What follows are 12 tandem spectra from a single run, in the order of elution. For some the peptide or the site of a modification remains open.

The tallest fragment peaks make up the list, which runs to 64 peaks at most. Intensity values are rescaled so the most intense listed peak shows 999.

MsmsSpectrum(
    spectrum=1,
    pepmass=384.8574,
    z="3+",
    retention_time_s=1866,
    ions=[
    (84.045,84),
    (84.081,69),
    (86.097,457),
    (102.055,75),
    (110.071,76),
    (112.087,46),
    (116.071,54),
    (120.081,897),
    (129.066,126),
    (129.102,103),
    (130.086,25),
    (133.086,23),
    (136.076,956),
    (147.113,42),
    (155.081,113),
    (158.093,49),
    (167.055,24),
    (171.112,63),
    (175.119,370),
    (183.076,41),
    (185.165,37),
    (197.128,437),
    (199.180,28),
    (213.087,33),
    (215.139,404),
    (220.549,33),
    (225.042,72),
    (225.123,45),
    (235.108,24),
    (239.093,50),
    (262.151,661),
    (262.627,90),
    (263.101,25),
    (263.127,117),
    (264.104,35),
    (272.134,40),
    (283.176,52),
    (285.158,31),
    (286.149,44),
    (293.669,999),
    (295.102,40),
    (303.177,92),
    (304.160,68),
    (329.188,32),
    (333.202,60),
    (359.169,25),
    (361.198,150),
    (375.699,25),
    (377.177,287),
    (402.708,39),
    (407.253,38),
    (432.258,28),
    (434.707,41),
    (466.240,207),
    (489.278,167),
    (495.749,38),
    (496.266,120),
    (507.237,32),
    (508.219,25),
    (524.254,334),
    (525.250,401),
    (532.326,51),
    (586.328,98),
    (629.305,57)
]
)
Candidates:
- RGFYYYQR [almost certain]
Formula: C55H73N15O13; Cleavages seen: 5 of 7
Matched peaks: y_1 at 175.12; y_2 at 303.18; y_3 at 466.24; y_4 at 629.31; b_3 at 361.20; y_1-NH3 at 158.09; y_2-NH3 at 286.15; b_4-NH3 at 507.24; a_3 at 333.20; immonium Q-NH3 at 84.05; immonium R-NH3 at 112.09; immonium F at 120.08; immonium Y at 136.08

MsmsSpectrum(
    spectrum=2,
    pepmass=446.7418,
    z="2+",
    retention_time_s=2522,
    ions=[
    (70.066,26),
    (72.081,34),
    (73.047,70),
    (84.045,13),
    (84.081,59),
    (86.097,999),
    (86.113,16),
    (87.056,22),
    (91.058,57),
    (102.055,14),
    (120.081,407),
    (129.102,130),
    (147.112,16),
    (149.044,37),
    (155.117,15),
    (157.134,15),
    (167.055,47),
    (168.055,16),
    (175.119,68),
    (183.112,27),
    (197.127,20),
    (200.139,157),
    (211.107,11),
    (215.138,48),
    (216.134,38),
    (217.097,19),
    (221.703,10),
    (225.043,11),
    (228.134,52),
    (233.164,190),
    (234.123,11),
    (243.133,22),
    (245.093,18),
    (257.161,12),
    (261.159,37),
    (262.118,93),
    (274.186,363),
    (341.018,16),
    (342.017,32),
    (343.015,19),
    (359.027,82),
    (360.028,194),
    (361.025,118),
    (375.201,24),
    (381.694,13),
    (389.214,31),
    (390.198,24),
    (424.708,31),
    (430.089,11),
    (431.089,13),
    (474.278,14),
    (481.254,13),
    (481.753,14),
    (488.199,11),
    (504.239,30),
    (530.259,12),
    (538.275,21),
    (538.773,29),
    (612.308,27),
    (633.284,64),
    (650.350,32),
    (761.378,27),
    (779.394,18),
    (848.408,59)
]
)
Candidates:
- IEFINEK [highly likely]
Formula: C41H65N9O13; Cleavages seen: 4 of 6
Matched peaks: y_1 at 147.11; y_5 at 650.35; y_6 at 779.39; b_2 at 243.13; b_3 at 390.20; y_1-H2O at 129.10; y_6-H2O at 761.38; a_2 at 215.14; immonium E-H2O at 84.05; immonium K-NH3 at 84.08; immonium L/I at 86.10; immonium N at 87.06; immonium E at 102.06; immonium F at 120.08
Apparently also in the isolation window: LFNLSKEDDVR [z=3] - y_1 at 175.12; b_2 at 261.16; y_2 at 274.19; b_3 at 375.20; y_3 at 389.21; y_4 at 504.24; y_5 at 633.28; y_7 at 848.41

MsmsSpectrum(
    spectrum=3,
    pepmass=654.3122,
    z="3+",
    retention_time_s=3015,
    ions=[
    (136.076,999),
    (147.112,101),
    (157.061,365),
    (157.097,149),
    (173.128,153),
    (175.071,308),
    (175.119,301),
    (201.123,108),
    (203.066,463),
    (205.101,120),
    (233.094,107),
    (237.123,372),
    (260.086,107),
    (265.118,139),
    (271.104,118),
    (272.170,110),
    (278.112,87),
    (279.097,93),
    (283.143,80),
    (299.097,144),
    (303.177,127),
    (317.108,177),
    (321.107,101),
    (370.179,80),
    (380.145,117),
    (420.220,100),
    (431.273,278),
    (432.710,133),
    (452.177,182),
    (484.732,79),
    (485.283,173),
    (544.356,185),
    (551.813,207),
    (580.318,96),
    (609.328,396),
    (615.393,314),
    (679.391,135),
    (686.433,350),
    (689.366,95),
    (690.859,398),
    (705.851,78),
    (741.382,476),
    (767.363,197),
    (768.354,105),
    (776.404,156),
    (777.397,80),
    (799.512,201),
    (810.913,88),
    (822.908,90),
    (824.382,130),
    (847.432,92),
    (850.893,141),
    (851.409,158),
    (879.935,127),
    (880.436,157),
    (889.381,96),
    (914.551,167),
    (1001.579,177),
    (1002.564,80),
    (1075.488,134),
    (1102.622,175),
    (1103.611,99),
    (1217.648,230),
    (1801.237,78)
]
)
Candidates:
- SDGGYTYDTSDLAAIKQR [almost certain]
Formula: C83H129N23O32; Cleavages seen: 16 of 17
Matched peaks: y_1 at 175.12; y_2 at 303.18; y_3 at 431.27; y_4 at 544.36; y_5 at 615.39; y_6 at 686.43; y_7 at 799.51; y_8 at 914.55; y_9 at 1001.58; y_10 at 1102.62; y_10(2+) at 551.81; y_11 at 1217.65; y_11(2+) at 609.33; y_12(2+) at 690.86; y_13(2+) at 741.38; y_14(2+) at 822.91; y_16(2+) at 879.94; b_2 at 203.07; b_3 at 260.09; b_4 at 317.11; b_4-H2O at 299.10; a_2 at 175.07; int YT-CO at 237.12; int YT at 265.12; int GGY at 278.11; int YD at 279.10; int TYD at 380.15; immonium Y at 136.08; y_16(2+) M+1 at 880.44

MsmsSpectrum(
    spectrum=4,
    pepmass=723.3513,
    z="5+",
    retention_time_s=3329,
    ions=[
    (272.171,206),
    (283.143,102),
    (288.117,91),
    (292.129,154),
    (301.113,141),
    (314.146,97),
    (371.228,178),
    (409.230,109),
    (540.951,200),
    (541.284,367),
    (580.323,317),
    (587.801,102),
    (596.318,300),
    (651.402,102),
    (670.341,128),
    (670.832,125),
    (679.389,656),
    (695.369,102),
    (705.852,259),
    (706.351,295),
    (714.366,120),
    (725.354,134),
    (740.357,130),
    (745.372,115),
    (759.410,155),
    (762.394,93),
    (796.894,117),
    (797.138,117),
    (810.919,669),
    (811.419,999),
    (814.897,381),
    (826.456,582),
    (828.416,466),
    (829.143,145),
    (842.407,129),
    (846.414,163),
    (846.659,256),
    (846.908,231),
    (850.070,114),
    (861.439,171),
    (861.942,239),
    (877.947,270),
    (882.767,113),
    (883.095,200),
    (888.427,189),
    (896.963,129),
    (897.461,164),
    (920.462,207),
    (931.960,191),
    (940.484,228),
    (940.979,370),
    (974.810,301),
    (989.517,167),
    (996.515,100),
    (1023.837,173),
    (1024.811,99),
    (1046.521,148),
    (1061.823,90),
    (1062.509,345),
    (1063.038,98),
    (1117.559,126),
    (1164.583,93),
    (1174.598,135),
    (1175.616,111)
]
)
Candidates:
- MVAGANFYIVGRDPAGMPHPETGKDLYEPSHGAK [highly likely]
Formula: C160H242N44O48S2; Cleavages seen: 10 of 33
Matched peaks: y_6 at 596.32; y_7 at 725.35; y_8 at 888.43; y_15(2+) at 814.90; y_17(2+) at 931.96; y_21(3+) at 740.36; y_25(3+) at 882.77; y_26(3+) at 920.46; y_27(3+) at 974.81; y_28(3+) at 1023.84; y_25(3+) M+1 at 883.10

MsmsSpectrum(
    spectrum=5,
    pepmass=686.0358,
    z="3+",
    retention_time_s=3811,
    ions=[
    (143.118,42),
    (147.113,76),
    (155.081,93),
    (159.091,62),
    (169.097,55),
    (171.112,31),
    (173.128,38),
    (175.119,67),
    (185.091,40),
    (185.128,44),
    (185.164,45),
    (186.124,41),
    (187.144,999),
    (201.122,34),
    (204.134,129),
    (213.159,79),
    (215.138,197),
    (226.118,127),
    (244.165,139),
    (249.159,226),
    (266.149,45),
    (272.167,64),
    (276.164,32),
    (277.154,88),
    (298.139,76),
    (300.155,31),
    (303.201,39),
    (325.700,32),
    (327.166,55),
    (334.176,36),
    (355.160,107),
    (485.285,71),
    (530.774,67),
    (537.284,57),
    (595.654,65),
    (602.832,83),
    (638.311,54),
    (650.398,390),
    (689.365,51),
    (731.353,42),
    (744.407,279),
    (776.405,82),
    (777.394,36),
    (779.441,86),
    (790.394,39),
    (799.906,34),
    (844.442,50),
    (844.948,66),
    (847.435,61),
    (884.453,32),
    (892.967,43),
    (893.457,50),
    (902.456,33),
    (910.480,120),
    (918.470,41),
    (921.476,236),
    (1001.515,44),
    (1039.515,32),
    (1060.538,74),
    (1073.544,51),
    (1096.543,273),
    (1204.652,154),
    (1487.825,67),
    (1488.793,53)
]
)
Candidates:
- TLGPAEPSVPDKEAFTLVGK [highly likely]
Formula: C93H150N22O30; Cleavages seen: 8 of 19
Matched peaks: y_1 at 147.11; y_2 at 204.13; y_3 at 303.20; y_11 at 1204.65; y_11(2+) at 602.83; y_14(2+) at 744.41; y_16(2+) at 844.44; y_17(2+) at 892.97; y_17(3+) at 595.65; y_18(2+) at 921.48; b_2 at 215.14; y_2-H2O at 186.12; y_17-NH3(2+) at 884.45; b_18-NH3(2+) at 918.47; a_2 at 187.14; a_3 at 244.17; int LG-CO at 143.12; int GP at 155.08; int PA at 169.10; int LG at 171.11; int PS at 185.09; int LV-CO at 185.16; int LV at 213.16; int GPA at 226.12; int PAE at 298.14; int GPAE at 355.16; y_16(2+) M+1 at 844.95
Apparently also in the isolation window: YLGEMEPPALPR [z=2] - y_1 at 175.12; b_2 at 277.15; b_3 at 334.18; y_6 at 650.40; y_7 at 779.44; y_8 at 910.48; y_9 at 1039.52; y_10 at 1096.54

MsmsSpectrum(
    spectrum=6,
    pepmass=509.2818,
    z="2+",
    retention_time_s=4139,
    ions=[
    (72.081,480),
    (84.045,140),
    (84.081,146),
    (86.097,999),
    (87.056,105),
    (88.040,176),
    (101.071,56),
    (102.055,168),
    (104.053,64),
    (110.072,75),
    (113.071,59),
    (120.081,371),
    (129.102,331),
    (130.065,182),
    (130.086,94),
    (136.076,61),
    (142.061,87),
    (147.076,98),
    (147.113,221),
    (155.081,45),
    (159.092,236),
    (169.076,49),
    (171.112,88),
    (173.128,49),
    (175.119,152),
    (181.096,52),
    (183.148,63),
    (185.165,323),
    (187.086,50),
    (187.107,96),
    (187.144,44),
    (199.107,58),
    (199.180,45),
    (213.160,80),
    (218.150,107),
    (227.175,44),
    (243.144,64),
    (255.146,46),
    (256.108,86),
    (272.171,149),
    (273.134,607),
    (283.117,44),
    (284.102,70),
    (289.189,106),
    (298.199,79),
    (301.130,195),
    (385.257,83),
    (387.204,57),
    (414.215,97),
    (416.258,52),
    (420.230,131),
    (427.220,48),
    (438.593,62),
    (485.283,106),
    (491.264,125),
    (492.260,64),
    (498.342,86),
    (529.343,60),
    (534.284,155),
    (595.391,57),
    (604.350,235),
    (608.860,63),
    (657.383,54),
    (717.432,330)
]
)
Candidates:
- NWLLAMAAK [almost certain]
Formula: C47H76N12O11S; Cleavages seen: 7 of 8
Matched peaks: y_1 at 147.11; y_2 at 218.15; y_3 at 289.19; y_4 at 420.23; y_5 at 491.26; y_6 at 604.35; y_7 at 717.43; b_2 at 301.13; b_3 at 414.22; y_1-H2O at 129.10; y_1-NH3 at 130.09; b_2-H2O at 283.12; b_2-NH3 at 284.10; a_1 at 87.06; a_2 at 273.13; int LL-CO at 199.18; int LL at 227.18; int LAMA at 387.20; immonium K-NH3 at 84.08; immonium L/I at 86.10; immonium M at 104.05; immonium W at 159.09

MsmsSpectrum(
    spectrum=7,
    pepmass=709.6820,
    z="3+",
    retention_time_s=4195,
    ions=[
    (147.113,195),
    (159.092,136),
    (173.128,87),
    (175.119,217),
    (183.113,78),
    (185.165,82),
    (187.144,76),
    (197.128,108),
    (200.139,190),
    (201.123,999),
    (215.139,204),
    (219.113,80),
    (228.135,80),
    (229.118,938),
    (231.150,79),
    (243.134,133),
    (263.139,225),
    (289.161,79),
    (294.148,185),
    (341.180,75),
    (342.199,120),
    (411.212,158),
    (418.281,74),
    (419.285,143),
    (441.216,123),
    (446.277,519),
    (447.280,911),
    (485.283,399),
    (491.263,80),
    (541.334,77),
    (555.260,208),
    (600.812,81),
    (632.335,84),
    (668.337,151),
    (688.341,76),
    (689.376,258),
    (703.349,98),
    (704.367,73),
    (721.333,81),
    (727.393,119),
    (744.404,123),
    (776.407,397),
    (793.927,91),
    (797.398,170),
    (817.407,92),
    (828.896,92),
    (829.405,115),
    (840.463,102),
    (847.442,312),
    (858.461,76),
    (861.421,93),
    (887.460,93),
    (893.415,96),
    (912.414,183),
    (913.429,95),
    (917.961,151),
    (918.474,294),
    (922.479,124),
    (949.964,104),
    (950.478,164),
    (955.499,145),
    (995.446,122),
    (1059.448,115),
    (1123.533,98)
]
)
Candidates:
- VELEAKVDALM[+15.9949]DEINFM[+15.9949]K [almost certain]
Formula: C92H151N21O32S2; Cleavages seen: 12 of 17
Matched peaks: y_1 at 147.11; y_2 at 294.15; y_3 at 441.22; y_4 at 555.26; y_5 at 668.34; y_6 at 797.40; y_7 at 912.41; y_8 at 1059.45; y_14(2+) at 828.90; y_15(2+) at 893.42; y_16(2+) at 949.96; b_2 at 229.12; b_3 at 342.20; b_9 at 955.50; y_4-CH4SO at 491.26; y_8-CH4SO at 995.45; y_15-CH4SO(2+) at 861.42; y_16-CH4SO(2+) at 917.96; a_2 at 201.12; y_14(2+) M+1 at 829.41

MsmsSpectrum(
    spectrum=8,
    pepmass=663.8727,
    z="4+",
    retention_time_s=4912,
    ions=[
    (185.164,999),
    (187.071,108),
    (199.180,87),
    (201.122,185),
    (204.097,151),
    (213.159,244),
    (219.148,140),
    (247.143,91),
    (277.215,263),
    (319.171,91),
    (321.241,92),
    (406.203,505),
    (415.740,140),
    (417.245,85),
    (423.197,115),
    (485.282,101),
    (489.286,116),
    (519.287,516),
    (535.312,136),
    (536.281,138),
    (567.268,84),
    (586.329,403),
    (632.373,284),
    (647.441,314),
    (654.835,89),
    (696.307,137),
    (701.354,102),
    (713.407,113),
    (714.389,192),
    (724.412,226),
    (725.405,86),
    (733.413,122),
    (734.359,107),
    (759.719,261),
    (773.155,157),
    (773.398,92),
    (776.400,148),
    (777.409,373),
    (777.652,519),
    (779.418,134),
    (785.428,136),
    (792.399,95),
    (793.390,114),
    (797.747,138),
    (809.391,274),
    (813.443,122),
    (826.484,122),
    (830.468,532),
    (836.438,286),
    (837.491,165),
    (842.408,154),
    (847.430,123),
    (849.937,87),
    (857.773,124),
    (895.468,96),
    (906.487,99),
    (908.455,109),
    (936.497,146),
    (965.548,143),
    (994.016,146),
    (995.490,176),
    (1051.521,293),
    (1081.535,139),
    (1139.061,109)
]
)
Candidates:
- KGISDLVLKEYLDNVQLGHILER [highly likely]
Formula: C119H198N32O36; Cleavages seen: 7 of 22
Matched peaks: y_3 at 417.25; y_6 at 724.41; y_7 at 837.49; y_8 at 965.55; y_13(2+) at 785.43; y_14(2+) at 849.94; b_7 at 713.41

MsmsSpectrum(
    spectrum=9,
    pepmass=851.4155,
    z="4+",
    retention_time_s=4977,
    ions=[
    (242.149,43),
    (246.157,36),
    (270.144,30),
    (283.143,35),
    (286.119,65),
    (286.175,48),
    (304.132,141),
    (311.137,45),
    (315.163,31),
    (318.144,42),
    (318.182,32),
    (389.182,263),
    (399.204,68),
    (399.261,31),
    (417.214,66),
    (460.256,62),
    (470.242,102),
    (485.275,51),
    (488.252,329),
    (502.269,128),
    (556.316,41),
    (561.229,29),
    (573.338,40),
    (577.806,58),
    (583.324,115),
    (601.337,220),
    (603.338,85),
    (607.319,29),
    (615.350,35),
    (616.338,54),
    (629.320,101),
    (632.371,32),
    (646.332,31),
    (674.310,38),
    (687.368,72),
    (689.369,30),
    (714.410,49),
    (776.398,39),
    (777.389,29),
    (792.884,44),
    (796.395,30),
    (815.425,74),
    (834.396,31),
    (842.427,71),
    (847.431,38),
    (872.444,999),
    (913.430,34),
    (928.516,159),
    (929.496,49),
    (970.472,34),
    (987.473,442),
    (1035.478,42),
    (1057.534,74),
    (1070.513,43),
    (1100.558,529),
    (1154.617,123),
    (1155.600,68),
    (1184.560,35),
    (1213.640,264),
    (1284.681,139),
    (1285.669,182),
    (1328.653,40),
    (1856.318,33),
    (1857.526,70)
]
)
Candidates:
- GM[+15.9949]EGAVLPVWSAHGEGYVAFSSPELQAQIEAR [highly likely]
Formula: C151H228N40O48S; Cleavages seen: 10 of 31
Matched peaks: y_2 at 246.16; y_5 at 616.34; y_6 at 687.37; y_7 at 815.43; y_8 at 928.52; y_9 at 1057.53; y_10 at 1154.62; y_10(2+) at 577.81; y_12 at 1328.65; b_6 at 561.23; b_7 at 674.31

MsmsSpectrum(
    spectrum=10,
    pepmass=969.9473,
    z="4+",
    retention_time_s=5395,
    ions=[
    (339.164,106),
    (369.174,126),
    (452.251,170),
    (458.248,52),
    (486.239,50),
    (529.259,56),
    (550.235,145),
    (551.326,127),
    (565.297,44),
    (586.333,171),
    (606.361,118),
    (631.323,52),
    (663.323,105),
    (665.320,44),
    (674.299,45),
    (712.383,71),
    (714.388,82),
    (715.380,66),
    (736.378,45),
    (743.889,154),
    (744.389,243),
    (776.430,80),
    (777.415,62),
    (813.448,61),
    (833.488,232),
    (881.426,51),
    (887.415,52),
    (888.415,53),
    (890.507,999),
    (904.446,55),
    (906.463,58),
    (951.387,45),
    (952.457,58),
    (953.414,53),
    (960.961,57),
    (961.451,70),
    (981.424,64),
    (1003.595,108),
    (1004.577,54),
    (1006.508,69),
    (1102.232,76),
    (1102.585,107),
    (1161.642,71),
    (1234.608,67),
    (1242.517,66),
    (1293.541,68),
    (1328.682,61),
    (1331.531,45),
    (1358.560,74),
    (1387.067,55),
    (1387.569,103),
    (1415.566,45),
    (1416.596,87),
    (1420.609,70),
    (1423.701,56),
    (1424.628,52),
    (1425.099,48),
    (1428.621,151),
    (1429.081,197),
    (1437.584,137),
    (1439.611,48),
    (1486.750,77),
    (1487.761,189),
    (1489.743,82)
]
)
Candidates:
- [+42.0106]-MEEYAREPCPWRIVDDCGGAFTM[+15.9949]GTIGGGIFQAIK [about even]
- [+42.0106]-M[+15.9949]EEYAREPCPWRIVDDCGGAFTMGTIGGGIFQAIK [less likely]
Matched peaks (top candidate): y_5 at 606.36; y_8 at 833.49; y_9 at 890.51; y_10 at 1003.60; y_12 at 1161.64; b_7 at 951.39; b_23(2+) at 1358.56; b_24(2+) at 1387.07; b_25(2+) at 1437.58; b_11-H2O at 1416.60; b_25-H2O(2+) at 1428.62; b_25-NH3(2+) at 1429.08; b_24(2+) M+1 at 1387.57

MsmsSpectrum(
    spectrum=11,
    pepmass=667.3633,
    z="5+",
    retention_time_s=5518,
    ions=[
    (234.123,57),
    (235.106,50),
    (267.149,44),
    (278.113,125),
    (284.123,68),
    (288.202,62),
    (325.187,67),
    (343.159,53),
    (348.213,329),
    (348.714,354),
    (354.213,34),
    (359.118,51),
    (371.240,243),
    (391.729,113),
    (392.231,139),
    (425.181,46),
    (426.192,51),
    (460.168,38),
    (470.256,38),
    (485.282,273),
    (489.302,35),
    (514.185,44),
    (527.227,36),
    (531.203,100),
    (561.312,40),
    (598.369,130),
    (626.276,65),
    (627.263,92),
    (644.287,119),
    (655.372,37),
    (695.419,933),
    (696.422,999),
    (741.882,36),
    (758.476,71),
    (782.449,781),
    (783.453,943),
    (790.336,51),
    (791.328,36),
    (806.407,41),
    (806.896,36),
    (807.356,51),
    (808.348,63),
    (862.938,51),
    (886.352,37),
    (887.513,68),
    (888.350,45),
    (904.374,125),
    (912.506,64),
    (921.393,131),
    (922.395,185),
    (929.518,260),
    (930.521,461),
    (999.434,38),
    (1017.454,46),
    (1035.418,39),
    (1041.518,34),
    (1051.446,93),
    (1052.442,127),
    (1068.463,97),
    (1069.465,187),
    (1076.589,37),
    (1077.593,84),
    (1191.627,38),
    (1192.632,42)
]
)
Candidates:
- SLPPPSPAHLAALSVAVIELAKEHGITDDDLR [about even]
Matched peaks: y_2 at 288.20; y_13(2+) at 741.88; y_14(2+) at 806.41; y_15(2+) at 862.94; b_6-H2O at 561.31
Apparently also in the isolation window: ATENDIYNFFSPLNPVR [z=3] - y_3 at 371.24; y_4 at 485.28; b_5 at 531.20; y_5 at 598.37; b_6 at 644.29; y_6 at 695.42; y_7 at 782.45; b_7 at 807.36; b_8 at 921.39; y_8 at 929.52; b_9 at 1068.46; y_9 at 1076.59

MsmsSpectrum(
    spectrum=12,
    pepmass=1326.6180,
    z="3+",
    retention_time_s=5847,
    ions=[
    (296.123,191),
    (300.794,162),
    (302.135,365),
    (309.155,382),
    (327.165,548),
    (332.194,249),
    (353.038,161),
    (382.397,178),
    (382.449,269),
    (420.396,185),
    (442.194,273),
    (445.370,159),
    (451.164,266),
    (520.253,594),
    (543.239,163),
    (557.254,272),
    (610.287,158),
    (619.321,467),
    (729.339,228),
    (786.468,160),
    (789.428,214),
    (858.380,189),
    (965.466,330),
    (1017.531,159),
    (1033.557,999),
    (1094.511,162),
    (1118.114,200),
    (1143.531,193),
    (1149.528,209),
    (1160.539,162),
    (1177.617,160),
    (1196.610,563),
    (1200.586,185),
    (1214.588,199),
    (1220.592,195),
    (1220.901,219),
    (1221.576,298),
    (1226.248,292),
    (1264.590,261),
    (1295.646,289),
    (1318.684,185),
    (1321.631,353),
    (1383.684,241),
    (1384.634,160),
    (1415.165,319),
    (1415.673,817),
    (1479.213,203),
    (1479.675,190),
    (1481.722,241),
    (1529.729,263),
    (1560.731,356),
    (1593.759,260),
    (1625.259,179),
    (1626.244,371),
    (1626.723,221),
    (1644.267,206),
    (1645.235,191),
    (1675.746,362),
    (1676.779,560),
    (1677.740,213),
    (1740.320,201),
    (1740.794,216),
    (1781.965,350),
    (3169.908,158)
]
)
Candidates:
- SVDPTQTEYQGMIEIVEEGDM[+15.9949]KGEVYPFGIVGMANK [highly likely]
Formula: C173H269N41O60S3; Cleavages seen: 14 of 35
Matched peaks: y_3 at 332.19; y_5 at 520.25; y_6 at 619.32; y_8 at 789.43; y_10 at 1033.56; y_11 at 1196.61; y_14 at 1481.72; y_21(2+) at 1143.53; y_23(2+) at 1264.59; y_26(2+) at 1415.17; y_27(2+) at 1479.21; y_28(2+) at 1560.73; y_29(2+) at 1625.26; y_33(3+) at 1226.25; b_3 at 302.14; b_7 at 729.34; b_8 at 858.38; b_10 at 1149.53; b_6-H2O at 610.29; b_15-NH3 at 1675.75; int PTQ-H2O at 309.16; int PTQ at 327.17; int DPTQ at 442.19; int PTQTE at 557.25; y_26(2+) M+1 at 1415.67

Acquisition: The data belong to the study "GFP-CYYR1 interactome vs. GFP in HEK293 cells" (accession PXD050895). This sample is of Homo sapiens origin. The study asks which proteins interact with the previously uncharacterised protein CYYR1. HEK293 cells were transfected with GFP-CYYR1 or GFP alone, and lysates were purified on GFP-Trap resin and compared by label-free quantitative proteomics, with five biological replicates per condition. Cleaved with trypsin. Fragmentation was carried out by HCD, with Q Exactive HF-X as the instrument.